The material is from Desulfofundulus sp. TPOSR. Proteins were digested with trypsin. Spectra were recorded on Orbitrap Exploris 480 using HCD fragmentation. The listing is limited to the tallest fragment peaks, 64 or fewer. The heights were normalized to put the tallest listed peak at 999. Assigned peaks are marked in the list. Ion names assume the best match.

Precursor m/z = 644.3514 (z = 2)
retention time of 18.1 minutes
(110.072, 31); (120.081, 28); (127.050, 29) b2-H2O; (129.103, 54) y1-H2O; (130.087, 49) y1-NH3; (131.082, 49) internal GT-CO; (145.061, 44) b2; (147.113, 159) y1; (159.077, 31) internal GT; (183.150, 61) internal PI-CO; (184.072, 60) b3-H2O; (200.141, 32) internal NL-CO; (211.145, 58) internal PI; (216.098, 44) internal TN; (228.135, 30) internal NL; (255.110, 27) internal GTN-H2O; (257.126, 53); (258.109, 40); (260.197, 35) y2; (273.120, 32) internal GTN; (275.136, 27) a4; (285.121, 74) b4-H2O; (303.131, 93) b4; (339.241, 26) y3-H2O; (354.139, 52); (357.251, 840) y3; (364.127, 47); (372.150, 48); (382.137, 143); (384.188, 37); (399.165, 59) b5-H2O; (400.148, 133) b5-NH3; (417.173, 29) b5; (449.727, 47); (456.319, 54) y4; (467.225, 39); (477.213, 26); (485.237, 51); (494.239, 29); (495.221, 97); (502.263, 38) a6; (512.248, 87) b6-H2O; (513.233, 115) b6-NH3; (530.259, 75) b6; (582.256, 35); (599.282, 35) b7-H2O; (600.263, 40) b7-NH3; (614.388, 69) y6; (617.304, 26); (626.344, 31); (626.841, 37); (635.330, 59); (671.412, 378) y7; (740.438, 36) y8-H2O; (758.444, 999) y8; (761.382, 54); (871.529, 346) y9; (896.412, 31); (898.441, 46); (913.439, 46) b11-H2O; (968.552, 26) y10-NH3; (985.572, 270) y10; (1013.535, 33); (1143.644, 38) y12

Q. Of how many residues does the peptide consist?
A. Number of residues: 14.

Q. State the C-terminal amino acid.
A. Lysine (K).

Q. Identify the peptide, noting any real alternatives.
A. GSGTNLSGGTVPIK (very high)

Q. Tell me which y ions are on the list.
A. y1, y2, y3, y4, y6, y7, y8, y9, y10 and y12.

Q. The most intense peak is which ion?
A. At m/z 758.444: y8, corresponding to the last 8 residues (SGGTVPIK), charge 1+.

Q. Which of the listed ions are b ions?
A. b2, b4, b5 and b6.

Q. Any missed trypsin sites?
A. No.